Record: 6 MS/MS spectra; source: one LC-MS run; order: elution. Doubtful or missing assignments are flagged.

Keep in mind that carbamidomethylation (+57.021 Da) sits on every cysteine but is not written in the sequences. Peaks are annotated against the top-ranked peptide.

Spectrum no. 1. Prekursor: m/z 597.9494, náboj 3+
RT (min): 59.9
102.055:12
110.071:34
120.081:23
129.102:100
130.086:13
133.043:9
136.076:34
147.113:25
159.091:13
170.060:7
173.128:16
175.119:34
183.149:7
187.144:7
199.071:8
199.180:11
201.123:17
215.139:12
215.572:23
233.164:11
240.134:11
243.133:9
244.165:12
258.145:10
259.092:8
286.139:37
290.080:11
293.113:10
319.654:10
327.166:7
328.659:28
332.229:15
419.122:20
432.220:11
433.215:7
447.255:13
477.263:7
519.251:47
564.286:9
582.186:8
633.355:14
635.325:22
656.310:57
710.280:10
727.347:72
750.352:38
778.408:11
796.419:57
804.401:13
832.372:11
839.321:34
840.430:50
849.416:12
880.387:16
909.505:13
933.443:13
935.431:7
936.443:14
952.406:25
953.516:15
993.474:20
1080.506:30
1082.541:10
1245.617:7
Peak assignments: none
Possible sequences: no reliable match

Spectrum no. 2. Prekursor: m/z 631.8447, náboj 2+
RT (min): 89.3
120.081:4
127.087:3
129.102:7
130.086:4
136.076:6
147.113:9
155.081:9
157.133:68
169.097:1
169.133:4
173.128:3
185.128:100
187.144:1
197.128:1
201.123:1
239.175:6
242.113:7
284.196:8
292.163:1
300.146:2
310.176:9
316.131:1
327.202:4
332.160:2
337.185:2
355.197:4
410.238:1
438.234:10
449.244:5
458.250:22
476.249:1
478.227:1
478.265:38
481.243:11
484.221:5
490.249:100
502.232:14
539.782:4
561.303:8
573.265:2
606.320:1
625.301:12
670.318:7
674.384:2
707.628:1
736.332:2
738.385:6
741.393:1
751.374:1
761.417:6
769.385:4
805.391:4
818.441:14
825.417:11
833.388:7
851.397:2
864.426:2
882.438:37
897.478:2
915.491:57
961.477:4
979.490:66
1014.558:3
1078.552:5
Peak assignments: {"y1+ +K": 147.11, "y2+ +Y": 310.18, "y4+ +PA": 478.27, "y5+ +M[+15.9949]": 625.30, "y6+ +I": 738.39, "y7+ +S": 825.42, "y8+ +G": 882.44, "y9+ +P": 979.49, "y9++": 490.25, "y10+ +V": 1078.55, "y10++": 539.78, "b2+ +AI": 185.13, "b3+ +V": 284.20, "y1-H2O+": 129.10, "y1-NH3+": 130.09, "y2-H2O+": 292.16, "y5-CH4SO+": 561.30, "y6-CH4SO+": 674.38, "y7-CH4SO+": 761.42, "y8-CH4SO+": 818.44, "y8-H2O+": 864.43, "y9-CH4SO+": 915.49, "y9-H2O+": 961.48, "y9-CH4SO++": 458.25, "y9-H2O++": 481.24, "y10-CH4SO+": 1014.56, "a2+": 157.13, "PG-CO internal": 127.09, "PG internal": 155.08, "PA internal": 169.10, "VP-CO internal": 169.13, "SI-CO internal": 173.13, "VP internal": 197.13, "SI internal": 201.12, "PGS internal": 242.11, "M[+15.9949]PA internal": 316.13, "PAY internal": 332.16, "PGSI internal": 355.20, "PGSIM[+15.9949] internal": 502.23, "Y immonium": 136.08}
Possible sequences: {"AIVPGSIM[+15.9949]PAYK": "confident"}

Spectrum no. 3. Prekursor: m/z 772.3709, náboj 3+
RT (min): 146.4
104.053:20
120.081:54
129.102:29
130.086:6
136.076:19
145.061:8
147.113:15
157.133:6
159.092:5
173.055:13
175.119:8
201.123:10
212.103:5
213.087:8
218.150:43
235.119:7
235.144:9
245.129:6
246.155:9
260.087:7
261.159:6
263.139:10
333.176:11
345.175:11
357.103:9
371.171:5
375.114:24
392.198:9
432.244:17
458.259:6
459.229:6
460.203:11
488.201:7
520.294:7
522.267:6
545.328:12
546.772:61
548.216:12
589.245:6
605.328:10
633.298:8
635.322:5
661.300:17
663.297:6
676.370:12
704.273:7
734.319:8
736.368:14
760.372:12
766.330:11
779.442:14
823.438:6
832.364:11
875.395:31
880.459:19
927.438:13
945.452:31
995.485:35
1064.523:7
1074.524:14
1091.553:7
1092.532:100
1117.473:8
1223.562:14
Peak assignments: {"y1+ +K": 147.11, "y2+ +A": 218.15, "y3+ +D": 333.18, "y4+ +V": 432.24, "y5+ +I": 545.33, "y6+ +M": 676.37, "y7+ +F": 823.44, "y8+ +G": 880.46, "y9+ +N[+0.9840]": 995.49, "b2+ +DG": 173.06, "b3+ +S": 260.09, "b4+ +D": 375.11, "b5+ +I": 488.20, "b6+ +T": 589.25, "b7+ +D": 704.27, "b8+ +K": 832.36, "b9+ +L": 945.45, "b11+ +FM": 1223.56, "y1-H2O+": 129.10, "y1-NH3+": 130.09, "y2-NH3+": 201.12, "b4-H2O+": 357.10, "b9-H2O+": 927.44, "a2+": 145.06, "a5+": 460.20, "PN[+0.9840] internal": 213.09, "MI internal": 245.13, "LF internal": 261.16, "TDK internal": 345.18, "LFM internal": 392.20, "ITDK internal": 458.26, "MIVD internal": 459.23, "KLFM internal": 520.29, "PN[+0.9840]GFM internal": 548.22, "PN[+0.9840]GFMI internal": 661.30, "M immonium": 104.05, "F immonium": 120.08}
Possible sequences: {"DGSDITDKLFMPN[+0.9840]GFMIVDAK": "fairly confident"}

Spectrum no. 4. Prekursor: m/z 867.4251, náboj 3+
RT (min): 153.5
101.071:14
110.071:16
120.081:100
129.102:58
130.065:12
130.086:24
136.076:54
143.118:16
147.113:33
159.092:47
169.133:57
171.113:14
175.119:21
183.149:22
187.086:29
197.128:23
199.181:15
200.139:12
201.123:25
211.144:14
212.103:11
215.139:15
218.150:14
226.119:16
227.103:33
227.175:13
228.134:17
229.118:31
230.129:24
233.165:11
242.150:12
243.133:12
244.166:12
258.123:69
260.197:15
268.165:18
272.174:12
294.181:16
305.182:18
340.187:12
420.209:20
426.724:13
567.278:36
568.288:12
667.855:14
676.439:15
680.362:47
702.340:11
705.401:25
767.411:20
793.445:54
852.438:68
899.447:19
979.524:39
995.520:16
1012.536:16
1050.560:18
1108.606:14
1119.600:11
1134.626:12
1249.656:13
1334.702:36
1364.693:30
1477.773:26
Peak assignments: none
Possible sequences: no reliable match

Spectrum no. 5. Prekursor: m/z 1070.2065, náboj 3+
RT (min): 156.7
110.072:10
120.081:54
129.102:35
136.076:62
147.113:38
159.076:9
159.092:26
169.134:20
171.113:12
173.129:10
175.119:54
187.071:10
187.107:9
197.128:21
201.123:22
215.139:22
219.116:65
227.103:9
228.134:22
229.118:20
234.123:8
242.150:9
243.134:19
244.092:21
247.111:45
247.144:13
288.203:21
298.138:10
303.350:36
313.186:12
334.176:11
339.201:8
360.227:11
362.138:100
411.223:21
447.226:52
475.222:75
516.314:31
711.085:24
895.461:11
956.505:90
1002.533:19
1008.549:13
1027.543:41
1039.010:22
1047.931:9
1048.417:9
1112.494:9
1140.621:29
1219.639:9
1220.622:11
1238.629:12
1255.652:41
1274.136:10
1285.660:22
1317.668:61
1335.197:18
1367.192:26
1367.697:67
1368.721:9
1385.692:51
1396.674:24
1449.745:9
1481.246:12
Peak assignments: {"y1+ +R": 175.12, "y2+ +I": 288.20, "y4+ +VE": 516.31, "y8+": 956.51, "y9+ +A": 1027.54, "y10+ +L": 1140.62, "y11+ +D": 1255.65, "y12+ +L": 1368.72, "y23++": 1274.14, "y24++ +S": 1317.67, "y25++ +V": 1367.19, "y27++ +DI": 1481.25, "b23++": 1238.63, "y24-CH4SO++": 1285.66, "y25-CH4SO++": 1335.20, "APE internal": 298.14, "LAPE internal": 411.22, "y25++ iso1": 1367.70}
Possible sequences: {"MIDIVSATSDTIDSLM[+15.9949]KLDLAPEVDVEIR at M+3": "fairly confident"}

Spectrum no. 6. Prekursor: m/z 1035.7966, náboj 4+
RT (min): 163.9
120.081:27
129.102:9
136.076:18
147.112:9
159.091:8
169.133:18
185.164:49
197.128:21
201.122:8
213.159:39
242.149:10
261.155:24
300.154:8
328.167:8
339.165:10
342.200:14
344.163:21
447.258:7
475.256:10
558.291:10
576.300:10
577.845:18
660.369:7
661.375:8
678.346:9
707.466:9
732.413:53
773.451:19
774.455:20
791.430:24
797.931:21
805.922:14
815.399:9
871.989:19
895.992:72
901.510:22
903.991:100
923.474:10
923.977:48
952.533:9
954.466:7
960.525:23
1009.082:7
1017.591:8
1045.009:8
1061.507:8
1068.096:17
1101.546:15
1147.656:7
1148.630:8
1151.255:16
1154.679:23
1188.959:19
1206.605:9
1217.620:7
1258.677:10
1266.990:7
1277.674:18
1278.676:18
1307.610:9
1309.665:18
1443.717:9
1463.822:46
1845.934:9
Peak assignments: {"y1+ +K": 147.11, "y3+ +GG": 261.16, "y11+": 1154.68, "y11++": 577.85, "y14+ +PPD": 1463.82, "y14++": 732.41, "y15++ +M": 797.93, "y17++ +PV": 895.99, "y18++ +L": 952.53, "y19++ +I": 1009.08, "b2+ +VI": 213.16, "b3+ +E": 342.20, "b5+ +SF": 576.30, "b10+": 1061.51, "b11+ +R": 1217.62, "b13+ +PE": 1443.72, "b14++ +W": 815.40, "y1-H2O+": 129.10, "b5-H2O+": 558.29, "a2+": 185.16, "PV-CO internal": 169.13, "PV internal": 197.13, "SL internal": 201.12, "PVM internal": 328.17, "M[+15.9949]LTI internal": 475.26, "F immonium": 120.08, "W immonium": 159.09}
Possible sequences: {"VIESFLNSGNRPEWMM[+15.9949]LTILPVMPPDLRPLVSLDGGK at M+2": "tentative", "VIESFLNSGNRPEWM[+15.9949]MLTILPVMPPDLRPLVSLDGGK at M+2": "tentative"}
The site of the modification is ambiguous.

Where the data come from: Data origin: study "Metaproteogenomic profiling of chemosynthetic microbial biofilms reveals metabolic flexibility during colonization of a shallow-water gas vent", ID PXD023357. Conditions of this sample: organism: microbial mat metagenome (Epsilon- and Gammaproteobacteria); material: filamentous microbial biofilm; setting: shallow-water marine gas vent, about 3 m depth; extract: total protein, Laemmli buffer and urea, in-gel trypsin digest; method: label-free nanoLC-MS/MS, C18, Q Exactive HF, data-dependent acquisition. Proteins were subjected to digestion with trypsin.